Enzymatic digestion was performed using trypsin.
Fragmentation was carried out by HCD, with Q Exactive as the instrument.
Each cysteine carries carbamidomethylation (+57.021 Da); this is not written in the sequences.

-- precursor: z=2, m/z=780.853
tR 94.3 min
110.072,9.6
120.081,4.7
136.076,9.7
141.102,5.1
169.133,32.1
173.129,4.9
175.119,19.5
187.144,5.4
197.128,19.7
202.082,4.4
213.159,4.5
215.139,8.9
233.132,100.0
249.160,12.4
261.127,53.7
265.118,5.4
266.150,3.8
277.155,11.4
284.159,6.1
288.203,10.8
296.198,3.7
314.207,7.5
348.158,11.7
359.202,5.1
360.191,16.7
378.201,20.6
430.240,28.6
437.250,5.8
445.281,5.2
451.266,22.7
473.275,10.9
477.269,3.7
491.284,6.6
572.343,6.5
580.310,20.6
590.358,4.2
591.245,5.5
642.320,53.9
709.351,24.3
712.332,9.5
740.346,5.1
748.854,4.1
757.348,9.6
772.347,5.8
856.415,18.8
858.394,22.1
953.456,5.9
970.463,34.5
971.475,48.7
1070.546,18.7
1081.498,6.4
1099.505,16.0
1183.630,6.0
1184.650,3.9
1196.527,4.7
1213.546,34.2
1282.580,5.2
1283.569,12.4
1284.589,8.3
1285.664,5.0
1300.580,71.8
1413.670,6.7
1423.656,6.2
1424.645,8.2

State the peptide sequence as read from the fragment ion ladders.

The precursor at m/z 780.853, charge 2+, has a neutral mass of 1559.691 Da.

Here is the y series, read from the C-terminus and starting from water plus a proton (19.018):
y1 175.119: +156.101 = R
y2 288.203: +113.084 = L/I
y3 451.266: +163.063 = Y
y4 580.310: +129.044 = E
y5 709.351: +129.041 = E
y6 856.415: +147.064 = F
y7 970.463: +114.048 = N
y8 1099.505: +129.042 = E
y9 1213.546: +114.041 = N
y10 1300.580: +87.034 = S
y11 1413.670: +113.090 = L/I
Last y ion to MH+: 147.03 = M(+15.99)

b series read N-terminus first; origin at a proton (1.007):
b2 261.127: +260.120 = a gap that could be L/I + M(+15.99), or P + Y
b3 348.158: +87.031 = S
b5 591.245: +243.087 = a gap that could be D + Q, or E + N, or G + W

M(+15.99)LSNENFEEYLR, calculated mass 1559.693 Da, is the peptide that was matched. The ladders do not distinguish L from I.

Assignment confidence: 99%
Fragment annotation: 233.132 a2, 1300.580 y10, 261.127 b2, 970.463 y7, 1213.546 y9, 709.351 y5, 451.266 y3, 580.310 y4, 197.128 b2-CH4SO, 175.119 y1, 856.415 y6, 1099.505 y8, 348.158 b3, 288.203 y2, 136.076 Imm-Y, 1413.670 y11, 1081.498 y8-H2O, 284.159 b3-CH4SO, 772.347 precursor-NH3^2+, 591.245 b5, 1282.580 y10-H2O, 120.081 Imm-F, 1196.527 y9-NH3, 202.082 int SN, 748.854 precursor-CH4SO^2+
Probable second peptide in the scan: LYTLVLTDPDAPSR, charge 2, m/z 780.92; its peaks: 277.155 b2, 359.202 y3, 378.201 b3, 430.240 y4, 491.284 b4, 590.358 b5, 642.320 y6, 757.348 y7, 858.394 y8, 971.475 y9, 1070.546 y10, 1183.630 y11